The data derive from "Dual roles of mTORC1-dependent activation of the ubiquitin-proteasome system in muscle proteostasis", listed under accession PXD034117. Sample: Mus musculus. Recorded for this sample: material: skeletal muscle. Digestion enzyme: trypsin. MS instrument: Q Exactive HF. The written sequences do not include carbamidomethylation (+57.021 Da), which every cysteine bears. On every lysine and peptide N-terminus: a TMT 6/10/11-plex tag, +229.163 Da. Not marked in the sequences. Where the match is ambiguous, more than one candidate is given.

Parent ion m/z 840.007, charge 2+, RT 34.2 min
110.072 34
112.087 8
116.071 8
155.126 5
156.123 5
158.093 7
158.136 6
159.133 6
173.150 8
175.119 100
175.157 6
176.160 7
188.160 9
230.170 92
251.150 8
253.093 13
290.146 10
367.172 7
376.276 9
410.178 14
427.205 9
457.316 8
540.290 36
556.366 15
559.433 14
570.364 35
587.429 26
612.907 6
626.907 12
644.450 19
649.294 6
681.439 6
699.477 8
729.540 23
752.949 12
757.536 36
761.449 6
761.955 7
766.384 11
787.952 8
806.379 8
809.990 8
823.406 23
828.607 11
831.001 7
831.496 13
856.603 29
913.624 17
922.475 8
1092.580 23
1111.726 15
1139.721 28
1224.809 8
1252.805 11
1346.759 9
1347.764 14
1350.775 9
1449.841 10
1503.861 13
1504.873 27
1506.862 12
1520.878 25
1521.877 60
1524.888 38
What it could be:
  KGLVGPELHDR	secure
Modifications: only the fixed ones
Backbone bonds with an ion: 9 of 10
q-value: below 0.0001
Protein: Plectin (Plec, Q9QXS1)
Residues: 3894-3904
Organism: Mus musculus
Precursor neutral mass: 1677.999 Da
Order taken from the database: P6-E7
Ions assigned: {"110.07": "imm H", "112.09": "imm R-NH3", "158.09": "y1-NH3", "175.12": "y1", "230.17": "cleaved tag", "251.15": "internal-LH", "253.09": "internal-HD", "290.15": "y2", "410.18": "y3-NH3", "427.21": "y3", "457.32": "b5^2", "540.29": "y4", "559.43": "a1", "570.36": "b7^2", "587.43": "b1", "626.91": "b8^2", "644.45": "b2", "729.54": "a3", "752.95": "b10^2", "757.54": "b3", "766.38": "y6", "806.38": "y7-NH3", "823.41": "y7", "828.61": "a4", "831.00": "precursor-H2O^2", "831.50": "precursor-NH3^2", "856.60": "b4", "913.62": "b5", "922.48": "y8", "1092.58": "y10", "1111.73": "a7", "1139.72": "b7", "1224.81": "a8", "1252.81": "b8"}